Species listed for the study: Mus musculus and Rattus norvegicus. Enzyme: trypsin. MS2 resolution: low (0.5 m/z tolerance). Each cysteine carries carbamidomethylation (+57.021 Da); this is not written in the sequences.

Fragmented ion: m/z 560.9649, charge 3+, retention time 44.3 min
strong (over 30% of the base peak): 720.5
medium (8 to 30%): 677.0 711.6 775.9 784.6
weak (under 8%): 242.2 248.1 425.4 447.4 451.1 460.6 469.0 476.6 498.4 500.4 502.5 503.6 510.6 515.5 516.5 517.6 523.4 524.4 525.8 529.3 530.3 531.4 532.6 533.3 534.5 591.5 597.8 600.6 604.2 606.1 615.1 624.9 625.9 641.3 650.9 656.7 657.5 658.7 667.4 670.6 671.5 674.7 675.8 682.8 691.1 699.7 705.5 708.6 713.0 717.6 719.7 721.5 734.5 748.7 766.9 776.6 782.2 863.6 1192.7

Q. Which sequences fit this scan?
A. IQSAAFSISADVKDTK, near certain, 99%

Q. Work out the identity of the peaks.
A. 242.2 -> b2; 248.1 -> y2; 606.1 -> y11^2+; 641.3 -> y12^2+; 677.0 -> y13^2+; 711.6 -> y14-H2O^2+; 720.5 -> y14^2+; 775.9 -> y15-NH3^2+ or y15-H2O^2+; 784.6 -> y15^2+; 863.6 -> y8

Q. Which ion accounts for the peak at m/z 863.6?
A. The m/z 863.6 peak is y8, meaning the last 8 residues (SADVKDTK), charge 1+.

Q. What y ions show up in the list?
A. y2, y8, y11, y12, y13, y14 and y15.